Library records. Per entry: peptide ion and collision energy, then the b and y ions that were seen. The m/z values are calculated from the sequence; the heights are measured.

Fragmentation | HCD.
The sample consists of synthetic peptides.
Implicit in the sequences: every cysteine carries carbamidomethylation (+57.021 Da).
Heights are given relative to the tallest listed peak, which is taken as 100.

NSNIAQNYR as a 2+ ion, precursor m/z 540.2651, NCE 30
175.119 6 y1
202.082 34 b2
316.125 33 b3
338.182 6 y2
429.209 7 b4
452.225 12 y3
500.246 2 b5
580.284 30 y4
628.305 2 b6
651.321 100 y5
764.405 40 y6
878.448 26 y7
965.480 4 y8

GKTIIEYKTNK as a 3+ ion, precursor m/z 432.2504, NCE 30
147.113 18 y1
186.124 91 b2
261.156 15 y2
287.171 25 b3
327.184 62 y5²⁺
362.203 59 y3
400.255 35 b4
448.248 70 y7²⁺
490.298 43 y4
504.790 34 y8²⁺
513.340 15 b5
555.314 78 y9²⁺
653.362 73 y5
782.404 86 y6
895.488 100 y7

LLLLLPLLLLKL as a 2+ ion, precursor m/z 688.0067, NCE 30
132.102 4 y1
227.175 100 b2
260.197 17 y2
340.259 83 b3
373.281 6 y3
405.297 5 y7²⁺
453.344 31 b4
461.839 6 y8²⁺
486.365 4 y4
566.428 8 b5
599.449 4 y5
663.480 23 b6
776.564 17 b7
809.586 80 y7
889.648 7 b8
922.670 38 y8
1002.733 3 b9
1035.754 29 y9
1148.838 34 y10
1261.922 3 y11